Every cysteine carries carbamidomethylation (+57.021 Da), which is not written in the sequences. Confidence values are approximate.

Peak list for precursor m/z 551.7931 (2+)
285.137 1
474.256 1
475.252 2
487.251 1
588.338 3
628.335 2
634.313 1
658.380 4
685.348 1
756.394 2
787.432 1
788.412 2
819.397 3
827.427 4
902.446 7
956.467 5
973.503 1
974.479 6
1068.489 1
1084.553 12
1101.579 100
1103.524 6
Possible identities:
  KADEALGAAQ[+0.9840]K (confidence 0.98)
Bond coverage: 8 of 10; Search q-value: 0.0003; Observed mass: 1101.572 Da; Order not shown by the fragments: A2-D3, E4-A5
Fragment matches:
- y5, 475.252
- y6, 588.338
- b6, 628.335
- b7, 685.348
- b8, 756.394
- y8, 788.412
- b9, 827.427
- b10, 956.467
- y10, 974.479

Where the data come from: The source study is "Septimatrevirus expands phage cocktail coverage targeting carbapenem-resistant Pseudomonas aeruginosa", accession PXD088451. For digestion, trypsin was used. Instrument used: timsTOF HT.